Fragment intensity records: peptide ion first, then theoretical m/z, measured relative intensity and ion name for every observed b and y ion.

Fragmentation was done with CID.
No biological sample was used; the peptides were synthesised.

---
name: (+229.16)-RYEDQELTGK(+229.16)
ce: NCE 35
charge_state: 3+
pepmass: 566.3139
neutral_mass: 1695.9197
msms:
  193.639: 2  # b1++
  267.676: 2  # y3++
  339.692: 6  # b3++
  376.276: 13  # y1
  386.271: 2  # b1
  388.739: 2  # y5++
  397.206: 100  # b4++
  433.297: 22  # y2
  452.769: 3  # y6++
  461.235: 8  # b5++
  525.756: 42  # b6++
  534.345: 33  # y3
  549.335: 6  # b2
  574.803: 1  # y8++
  582.298: 22  # b7++
  632.822: 10  # b8++
  647.429: 14  # y4
  661.333: 7  # b9++
  678.377: 2  # b3
  776.472: 7  # y5
  793.404: 4  # b4
  904.530: 20  # y6
  1019.557: 2  # y7
  1050.505: 2  # b6

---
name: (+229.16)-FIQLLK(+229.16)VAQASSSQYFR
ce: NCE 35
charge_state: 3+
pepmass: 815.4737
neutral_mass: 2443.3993
msms:
  322.187: 1  # y2
  377.239: 12  # b1
  473.225: 2  # y8++
  485.251: 3  # y3
  490.323: 13  # b2
  572.773: 2  # y10++
  601.407: 50  # b6++
  613.309: 2  # y4
  618.381: 11  # b3
  650.941: 23  # b7++
  686.460: 33  # b8++
  700.341: 6  # y5
  731.465: 11  # b4
  750.489: 30  # b9++
  786.008: 28  # b10++
  787.373: 33  # y6
  800.936: 16  # y12++
  829.524: 5  # b11++
  844.549: 5  # b5
  857.478: 13  # y13++
  873.040: 3  # b12++
  874.405: 17  # y7
  914.020: 12  # y14++
  916.556: 3  # b13++
  945.442: 15  # y8
  978.049: 12  # y15++
  980.585: 14  # b14++
  1034.591: 23  # y16++
  1062.117: 12  # b15++
  1073.501: 13  # y9
  1135.651: 16  # b16++
  1144.538: 100  # y10
  1243.607: 12  # y11

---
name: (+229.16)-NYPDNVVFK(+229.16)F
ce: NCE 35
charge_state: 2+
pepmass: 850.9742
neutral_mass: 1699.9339
msms:
  344.213: 23  # b1
  491.800: 1  # y6++
  507.276: 36  # b2
  523.344: 13  # y2
  597.840: 5  # y8++
  604.329: 3  # b3
  670.413: 20  # y3
  679.371: 4  # y9++
  719.356: 100  # b4
  768.435: 56  # b9++
  769.481: 39  # y4
  833.399: 51  # b5
  868.549: 5  # y5
  932.468: 7  # b6
  982.592: 91  # y6
  1031.536: 12  # b7
  1097.619: 9  # y7
  1178.604: 8  # b8
  1194.672: 57  # y8
  1357.735: 7  # y9

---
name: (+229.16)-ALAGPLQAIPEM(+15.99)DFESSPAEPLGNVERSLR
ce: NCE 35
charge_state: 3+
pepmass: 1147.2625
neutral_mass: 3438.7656
msms:
  485.328: 14  # b3
  531.336: 14  # y4
  570.828: 57  # y10++
  806.426: 57  # y15++
  880.545: 29  # b7
  944.482: 100  # y17++
  951.582: 43  # b8
  1001.995: 14  # y18++
  1043.596: 29  # y9
  1064.667: 86  # b9
  1075.513: 29  # y19++
  1188.560: 14  # y21++
  1280.621: 14  # y23++
  1290.762: 14  # b11
  1437.781: 14  # y13
  1449.719: 43  # y26++
  1478.229: 43  # y27++
  1513.748: 43  # y28++
  1552.824: 29  # b13
  1570.290: 43  # y29++
  1611.845: 29  # y15
  1633.334: 14  # b29++

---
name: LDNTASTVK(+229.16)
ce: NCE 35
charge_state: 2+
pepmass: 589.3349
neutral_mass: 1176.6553
msms:
  229.118: 1  # b2
  343.161: 4  # b3
  376.276: 93  # y1
  444.209: 9  # b4
  475.344: 54  # y2
  515.246: 37  # b5
  532.793: 2  # y8++
  576.392: 32  # y3
  602.278: 3  # b6
  663.424: 100  # y4
  703.326: 6  # b7
  734.461: 27  # y5
  802.394: 15  # b8
  835.509: 6  # y6
  949.552: 1  # y7
  1064.578: 3  # y8

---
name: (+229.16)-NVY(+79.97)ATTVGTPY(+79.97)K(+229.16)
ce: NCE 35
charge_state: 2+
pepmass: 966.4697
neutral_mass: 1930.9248
msms:
  344.213: 9  # b1
  376.276: 27  # y1
  443.282: 10  # b2
  487.251: 2  # y6++
  588.299: 2  # y8++
  619.305: 6  # y2
  686.311: 16  # b3
  716.358: 100  # y3
  757.348: 16  # b4
  794.867: 6  # y11++
  817.406: 17  # y4
  858.396: 21  # b5
  874.427: 45  # y5
  959.444: 5  # b6
  973.496: 4  # y6
  1058.512: 61  # b7
  1074.543: 13  # y7
  1115.534: 12  # b8
  1175.591: 10  # y8
  1216.581: 9  # b9
  1246.628: 7  # y9
  1489.658: 4  # y10
  1556.664: 6  # b11
  1588.726: 4  # y11

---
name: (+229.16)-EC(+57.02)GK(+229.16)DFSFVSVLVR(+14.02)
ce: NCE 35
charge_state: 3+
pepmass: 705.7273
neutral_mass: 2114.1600
msms:
  359.213: 5  # b1
  401.287: 2  # y3
  467.265: 3  # b4++
  500.355: 2  # y4
  519.243: 2  # b2
  524.779: 100  # b5++
  576.265: 2  # b3
  587.388: 5  # y5
  598.313: 10  # b6++
  641.829: 19  # b7++
  686.456: 5  # y6
  715.363: 12  # b8++
  764.897: 14  # b9++
  770.458: 2  # y11++
  808.413: 17  # b10++
  833.524: 4  # y7
  857.947: 24  # b11++
  914.489: 34  # b12++
  920.556: 4  # y8
  964.024: 20  # b13++
  1067.625: 25  # y9
  1182.652: 2  # y10

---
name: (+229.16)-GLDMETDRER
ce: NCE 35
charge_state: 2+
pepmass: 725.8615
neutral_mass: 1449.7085
msms:
  287.192: 4  # b1
  304.162: 10  # y2
  400.276: 9  # b2
  460.263: 38  # y3
  468.714: 3  # y7++
  515.303: 100  # b3
  574.284: 2  # b8++
  575.290: 3  # y4
  638.806: 36  # b9++
  646.343: 4  # b4
  676.337: 11  # y5
  775.386: 18  # b5
  876.433: 4  # b6
  936.420: 43  # y7
  991.460: 63  # b7
  1051.447: 1  # y8
  1147.562: 4  # b8
  1276.604: 27  # b9